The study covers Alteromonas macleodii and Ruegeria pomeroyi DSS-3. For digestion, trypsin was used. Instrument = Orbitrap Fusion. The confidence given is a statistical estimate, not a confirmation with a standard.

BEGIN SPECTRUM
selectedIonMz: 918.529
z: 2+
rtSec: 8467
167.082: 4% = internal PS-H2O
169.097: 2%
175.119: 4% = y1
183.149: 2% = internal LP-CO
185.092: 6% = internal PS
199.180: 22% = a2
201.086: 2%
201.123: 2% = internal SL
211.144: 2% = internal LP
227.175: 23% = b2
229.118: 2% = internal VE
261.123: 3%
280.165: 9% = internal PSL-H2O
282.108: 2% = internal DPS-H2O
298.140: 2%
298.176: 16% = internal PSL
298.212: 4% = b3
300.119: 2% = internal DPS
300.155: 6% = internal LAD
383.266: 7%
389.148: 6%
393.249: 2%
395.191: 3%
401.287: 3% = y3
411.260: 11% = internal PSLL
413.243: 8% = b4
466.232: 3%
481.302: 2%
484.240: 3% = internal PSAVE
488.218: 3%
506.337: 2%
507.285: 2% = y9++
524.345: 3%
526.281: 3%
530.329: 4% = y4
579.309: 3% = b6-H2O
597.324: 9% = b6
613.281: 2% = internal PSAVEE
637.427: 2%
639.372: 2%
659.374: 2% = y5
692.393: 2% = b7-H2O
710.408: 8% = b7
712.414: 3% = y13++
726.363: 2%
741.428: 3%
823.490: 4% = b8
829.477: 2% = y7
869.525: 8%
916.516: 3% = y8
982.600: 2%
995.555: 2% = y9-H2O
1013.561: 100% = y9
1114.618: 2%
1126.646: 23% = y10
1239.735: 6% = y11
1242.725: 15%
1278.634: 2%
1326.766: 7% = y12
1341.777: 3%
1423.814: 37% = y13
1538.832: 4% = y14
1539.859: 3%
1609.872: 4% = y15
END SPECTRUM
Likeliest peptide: LLADPSLLPSAVEEILR
Reliability: 99%
Mods: none | Chemical formula: C83H142N20O26 | Monoisotopic mass: 1835.0404 Da | Backbone bonds with an ion: 13 of 16 | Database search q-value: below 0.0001 | Neutral mass: 1835.043 Da